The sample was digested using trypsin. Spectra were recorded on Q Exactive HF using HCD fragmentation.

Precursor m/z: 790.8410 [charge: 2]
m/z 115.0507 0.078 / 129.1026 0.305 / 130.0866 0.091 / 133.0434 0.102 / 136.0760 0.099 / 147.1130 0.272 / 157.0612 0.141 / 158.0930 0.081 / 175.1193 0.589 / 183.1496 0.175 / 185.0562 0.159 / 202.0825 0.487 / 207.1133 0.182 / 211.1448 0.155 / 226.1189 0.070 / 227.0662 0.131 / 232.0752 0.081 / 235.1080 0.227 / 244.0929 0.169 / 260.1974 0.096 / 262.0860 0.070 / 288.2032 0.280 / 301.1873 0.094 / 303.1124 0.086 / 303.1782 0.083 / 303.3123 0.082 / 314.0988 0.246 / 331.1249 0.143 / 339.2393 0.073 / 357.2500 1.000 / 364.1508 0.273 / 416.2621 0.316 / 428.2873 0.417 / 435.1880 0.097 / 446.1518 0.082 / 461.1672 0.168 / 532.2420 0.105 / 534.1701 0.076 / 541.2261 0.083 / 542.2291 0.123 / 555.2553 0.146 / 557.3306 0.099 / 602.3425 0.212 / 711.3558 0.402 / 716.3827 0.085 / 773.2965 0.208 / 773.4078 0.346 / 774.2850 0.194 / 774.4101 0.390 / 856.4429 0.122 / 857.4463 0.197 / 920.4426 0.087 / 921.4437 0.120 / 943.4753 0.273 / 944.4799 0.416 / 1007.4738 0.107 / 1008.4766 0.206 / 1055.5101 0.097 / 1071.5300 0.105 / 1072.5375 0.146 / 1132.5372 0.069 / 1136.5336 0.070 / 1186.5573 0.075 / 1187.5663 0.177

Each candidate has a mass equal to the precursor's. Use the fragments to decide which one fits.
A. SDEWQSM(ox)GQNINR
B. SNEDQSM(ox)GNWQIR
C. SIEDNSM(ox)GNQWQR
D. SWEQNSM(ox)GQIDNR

Answer: B, SNEDQSM(ox)GNWQIR.

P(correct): 99%
Fragment matches:
m/z 158.0930: y1-NH3
m/z 175.1193: y1
m/z 185.0562: b2-NH3
m/z 202.0825: b2
m/z 288.2032: y2
m/z 314.0988: b3-NH3
m/z 331.1249: b3
m/z 416.2621: y3
m/z 446.1518: b4
m/z 602.3425: y4
m/z 716.3827: y5
m/z 773.4078: y6
m/z 856.4429: y7-CH4SO
m/z 920.4426: y7
m/z 943.4753: y8-CH4SO
m/z 1007.4738: y8
m/z 1071.5300: y9-CH4SO
m/z 1186.5573: y10-CH4SO